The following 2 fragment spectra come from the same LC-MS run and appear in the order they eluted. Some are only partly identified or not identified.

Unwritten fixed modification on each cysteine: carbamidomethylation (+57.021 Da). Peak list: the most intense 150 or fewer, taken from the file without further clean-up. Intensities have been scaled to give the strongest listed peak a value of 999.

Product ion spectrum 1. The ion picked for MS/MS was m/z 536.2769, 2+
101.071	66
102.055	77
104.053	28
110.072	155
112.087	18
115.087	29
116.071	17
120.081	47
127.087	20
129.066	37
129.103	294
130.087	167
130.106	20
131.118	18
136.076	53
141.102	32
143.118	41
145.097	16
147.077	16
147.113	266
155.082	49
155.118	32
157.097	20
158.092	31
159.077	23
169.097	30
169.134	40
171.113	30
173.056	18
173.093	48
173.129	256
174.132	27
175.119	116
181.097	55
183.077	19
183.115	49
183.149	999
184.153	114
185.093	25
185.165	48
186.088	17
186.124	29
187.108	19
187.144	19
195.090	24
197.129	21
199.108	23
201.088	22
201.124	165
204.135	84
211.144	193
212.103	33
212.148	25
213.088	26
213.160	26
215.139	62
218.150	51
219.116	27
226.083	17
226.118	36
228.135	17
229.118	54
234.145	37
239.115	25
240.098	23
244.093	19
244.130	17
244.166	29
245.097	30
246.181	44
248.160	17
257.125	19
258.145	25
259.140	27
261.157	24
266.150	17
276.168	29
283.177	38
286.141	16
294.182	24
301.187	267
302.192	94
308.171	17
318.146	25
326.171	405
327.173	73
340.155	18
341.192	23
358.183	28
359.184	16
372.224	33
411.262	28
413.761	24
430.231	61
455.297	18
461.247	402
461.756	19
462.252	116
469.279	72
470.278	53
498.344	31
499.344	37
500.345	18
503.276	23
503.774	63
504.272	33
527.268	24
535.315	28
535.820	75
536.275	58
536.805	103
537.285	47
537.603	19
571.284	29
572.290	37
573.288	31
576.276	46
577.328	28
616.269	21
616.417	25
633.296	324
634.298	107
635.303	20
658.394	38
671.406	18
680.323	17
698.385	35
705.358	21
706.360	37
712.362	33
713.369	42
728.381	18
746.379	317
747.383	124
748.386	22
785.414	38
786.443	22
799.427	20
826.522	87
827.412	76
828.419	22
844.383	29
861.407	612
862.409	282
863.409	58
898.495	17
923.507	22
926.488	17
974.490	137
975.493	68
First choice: PIDLGN(deam)GQTR
Certainty: 99%
Could also be: n/a
Monoisotopic mass: 1070.5356 Da | Intensity explained: 51% | Order not shown by the fragments: G7-Q8
Interpreted peaks:
y1	175.119
y2	276.168
y4	461.247
y5	576.276
y6	633.296
y7	746.379
y8	861.407
y9	974.490
b2	211.144
b3	326.171
y1-17	158.092
y2-17	259.140
y6-17	616.269
y8-17	844.383
a2	183.149
p-18^2+	527.268
p^2+	536.275
int LG-28	143.118
int LG	171.113
int GN(deam)	173.056
int GQ	186.088
int ID-28	201.124
int ID	229.118
int DLG	286.141
Q immonium	101.071
R-17 immonium	112.087
a2 iso1	184.153
b2 iso1	212.148
b3 iso1	327.173
y4 iso1	462.252
y6 iso1	634.298
y6 iso2	635.303
y7 iso1	747.383
y7 iso2	748.386
y8 iso1	862.409
y8 iso2	863.409
y9 iso1	975.493

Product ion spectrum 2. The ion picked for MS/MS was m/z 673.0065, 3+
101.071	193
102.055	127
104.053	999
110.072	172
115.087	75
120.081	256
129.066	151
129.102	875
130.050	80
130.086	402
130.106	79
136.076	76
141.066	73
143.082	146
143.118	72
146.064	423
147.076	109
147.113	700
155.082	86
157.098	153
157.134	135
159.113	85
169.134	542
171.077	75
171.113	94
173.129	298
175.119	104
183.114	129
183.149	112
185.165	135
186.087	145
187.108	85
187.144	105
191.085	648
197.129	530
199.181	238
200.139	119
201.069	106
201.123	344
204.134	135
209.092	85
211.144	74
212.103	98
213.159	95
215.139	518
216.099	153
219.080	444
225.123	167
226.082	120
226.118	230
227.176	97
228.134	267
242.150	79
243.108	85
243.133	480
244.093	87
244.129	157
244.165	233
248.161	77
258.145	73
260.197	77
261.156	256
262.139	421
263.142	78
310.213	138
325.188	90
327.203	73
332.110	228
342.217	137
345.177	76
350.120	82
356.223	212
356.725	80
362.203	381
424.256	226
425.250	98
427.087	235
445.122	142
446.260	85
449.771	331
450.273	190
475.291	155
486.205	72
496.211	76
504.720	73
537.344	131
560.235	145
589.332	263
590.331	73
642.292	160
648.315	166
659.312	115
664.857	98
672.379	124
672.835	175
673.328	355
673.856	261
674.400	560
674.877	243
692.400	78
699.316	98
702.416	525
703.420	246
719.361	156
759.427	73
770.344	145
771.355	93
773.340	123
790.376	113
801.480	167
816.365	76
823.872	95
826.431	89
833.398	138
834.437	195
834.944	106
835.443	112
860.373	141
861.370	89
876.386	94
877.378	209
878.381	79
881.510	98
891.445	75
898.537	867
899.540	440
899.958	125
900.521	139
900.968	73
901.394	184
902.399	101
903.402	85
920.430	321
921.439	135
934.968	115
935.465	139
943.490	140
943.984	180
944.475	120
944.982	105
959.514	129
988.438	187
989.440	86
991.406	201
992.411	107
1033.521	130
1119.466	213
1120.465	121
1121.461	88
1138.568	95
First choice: MSMANRGQN(deam)QPVLNITNK
Certainty: 50%
Could also be: MSMAN(deam)RGQNQPVLNITNK (confidence 25%); MSMANRGQ(deam)NQPVLNITNK (confidence 20%)
Interpreted peaks under the best match:
y1	147.113
y2	261.156
y3	362.203
y4	475.291
y5	589.332
y6	702.416
y7	801.480
y8	898.537
y8^2+	449.771
y15^2+	834.437
y16^2+	899.958
y17^2+	943.490
b2	219.080
b3	350.120
b8	876.386
b9	991.406
b9^2+	496.211
b10	1119.466
b10^2+	560.235
y1-18	129.102
y1-17	130.086
y2-17	244.129
y3-17	345.177
y8-17	881.510
y16-17^2+	891.445
y17-17^2+	934.968
b2-18	201.069
b3-18	332.110
a2	191.085
int PVL	310.213
int QPV	325.188
int VLN	327.203
int PVLN	424.256
Q immonium	101.071
M immonium	104.053
y1-18 iso1	130.106
y8^2+ iso1	450.273
y5 iso1	590.331
y6 iso1	703.420
y15^2+ iso1	834.944
y15^2+ iso2	835.443
y8 iso1	899.540
y17-17^2+ iso1	935.465
y17^2+ iso1	943.984
b9 iso1	992.411
b10 iso1	1120.465
b10 iso2	1121.461

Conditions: Sampled organism(s): Homo sapiens. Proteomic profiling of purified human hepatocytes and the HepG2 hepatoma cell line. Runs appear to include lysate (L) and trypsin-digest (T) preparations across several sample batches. Sample conditions: method: Q Exactive, LC-MS/MS. Enzyme: trypsin. Fragmentation = HCD.